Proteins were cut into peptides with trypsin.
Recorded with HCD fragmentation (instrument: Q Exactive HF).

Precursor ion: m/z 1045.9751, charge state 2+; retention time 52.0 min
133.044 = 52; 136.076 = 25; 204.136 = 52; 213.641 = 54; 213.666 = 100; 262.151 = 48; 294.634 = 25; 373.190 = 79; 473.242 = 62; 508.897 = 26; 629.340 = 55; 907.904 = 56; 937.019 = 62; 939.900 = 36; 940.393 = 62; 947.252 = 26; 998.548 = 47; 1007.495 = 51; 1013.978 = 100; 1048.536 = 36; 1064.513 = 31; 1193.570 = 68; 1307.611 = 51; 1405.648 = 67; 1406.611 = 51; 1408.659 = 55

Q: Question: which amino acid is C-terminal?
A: K, lysine.

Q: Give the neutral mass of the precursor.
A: From (m/z − 1.00728) × 2 we get 2089.936 Da.

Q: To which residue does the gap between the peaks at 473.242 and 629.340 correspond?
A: The match is arginine (R): gap 156.098, residue mass 156.101.

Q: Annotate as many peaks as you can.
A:
ion	m/z
y2+ +GK	204.14
y5+ +PGN(+0.98)	473.24
y6+ +R	629.34
y9+ +SQY	1007.50
y10+ +W	1193.57
y11+ +N	1307.61
y12+ +T	1408.66
y15++ +C(+57.02)YM(+15.99)	939.90
b3+ +LVC(+57.02)	373.19
y15-CH4SO++	907.90
p-CH4SO++	1013.98
imm(C(cam))	133.04
imm(Y)	136.08

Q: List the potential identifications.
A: LVC(+57.02)YM(+15.99)TNWSQYRPGN(+0.98)GK
Probability: 95%
Could also be: none in contention

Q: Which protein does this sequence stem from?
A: chitinase (chia.1, Q7ZVF1), residues 24 to 40.

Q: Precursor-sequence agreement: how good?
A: Compared with the calculated m/z (1045.9748), the error amounts to +0.3 ppm.